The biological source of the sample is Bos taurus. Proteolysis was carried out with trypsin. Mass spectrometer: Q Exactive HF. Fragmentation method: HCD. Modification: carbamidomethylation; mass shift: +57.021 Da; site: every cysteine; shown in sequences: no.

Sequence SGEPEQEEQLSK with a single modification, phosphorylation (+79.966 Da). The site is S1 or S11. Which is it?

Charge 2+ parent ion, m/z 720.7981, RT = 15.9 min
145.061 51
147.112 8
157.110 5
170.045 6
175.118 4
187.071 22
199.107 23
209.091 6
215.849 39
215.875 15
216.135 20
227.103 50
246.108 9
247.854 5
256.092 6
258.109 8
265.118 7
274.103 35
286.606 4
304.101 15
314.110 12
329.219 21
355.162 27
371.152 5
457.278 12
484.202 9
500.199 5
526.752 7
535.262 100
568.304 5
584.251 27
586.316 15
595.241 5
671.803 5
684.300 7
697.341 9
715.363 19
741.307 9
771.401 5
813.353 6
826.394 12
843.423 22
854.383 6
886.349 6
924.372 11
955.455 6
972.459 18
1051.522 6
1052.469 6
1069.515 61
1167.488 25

Assigned site S11: SGEPEQEEQLS[Phospho]K. Compatible with b2 at 145.061, b3 at 274.103 and y9++ at 584.251: S11. Not compatible: S1.

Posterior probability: 99%
Ion assignments:
| m/z | ion |
|---|---|
| 535.262 | y9-H3PO4++ |
| 1069.515 | y9-H3PO4 |
| 145.061 | b2 |
| 227.103 | internal-EP |
| 274.103 | b3 |
| 355.162 | internal-PEQ |
| 584.251 | y9++ |
| 1167.488 | y9 |
| 199.107 | internal-EP-CO |
| 843.423 | y7-H3PO4 |
| 187.071 | internal-GE |
| 329.219 | y3-H3PO4 |
| 216.135 | y2-H3PO4 |
| 715.363 | y6-H3PO4 |
| 972.459 | y8-H3PO4 |
| 586.316 | y5-H3PO4 |
| 457.278 | y4-H3PO4 |
| 314.110 | y2 |
| 924.372 | y7-NH3 |
| 246.108 | a3 |
| 741.307 | internal-PEQEEQ |
| 484.202 | internal-EPEQ |
| 147.112 | y1 |
| 258.109 | internal-EQ |
| 684.300 | y5 |
| 209.091 | internal-EP-H2O |
| 886.349 | b8 |
| 256.092 | b3-H2O |
| 813.353 | y6 |
| 500.199 | b5 |
| 371.152 | b4 |
| 671.803 | parent-H3PO4++ |